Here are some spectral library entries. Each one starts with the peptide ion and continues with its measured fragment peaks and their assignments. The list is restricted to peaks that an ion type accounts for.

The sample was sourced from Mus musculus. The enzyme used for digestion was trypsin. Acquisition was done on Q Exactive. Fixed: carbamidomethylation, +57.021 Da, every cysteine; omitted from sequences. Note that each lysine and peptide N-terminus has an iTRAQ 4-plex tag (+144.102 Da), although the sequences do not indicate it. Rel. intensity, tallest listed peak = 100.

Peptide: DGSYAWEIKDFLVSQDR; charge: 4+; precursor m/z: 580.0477
120.081	100	imm. F
136.076	87	imm. Y
145.108	40	whole tag
159.092	81	imm. W
175.119	55	y1
260.136	18	b1
404.188	23	b3
505.237	69	y4
539.259	23	a4
549.241	19	b4-H2O
567.254	43	b4
604.304	51	y5
626.345	19	y9++
638.291	65	b5
682.887	26	y10++
717.391	22	y6
727.365	58	b10++
747.407	19	y11++
800.900	18	b11++
How sure: near certain, 99%

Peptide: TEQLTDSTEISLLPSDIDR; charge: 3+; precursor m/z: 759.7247
102.055	10	imm. E
145.108	16	whole tag
173.128	6	internal IS-CO
175.119	52	y1
201.123	10	internal IS
246.157	7	b1
294.144	7	y5-H2O++
300.118	13	internal PSD
351.674	7	y6++
403.230	26	y3
413.203	8	internal LPSD
503.258	31	b3
588.347	6	a4
605.289	8	y5
616.343	30	b4
702.342	100	y6
717.391	15	b5
815.425	23	y7
832.416	31	b6
901.436	13	b7-H2O
928.510	10	y8
1002.487	15	b8-H2O
1015.540	22	y9
1131.523	11	b9-H2O
1149.537	15	b9
1331.648	10	b11-H2O
How sure: near certain, 99%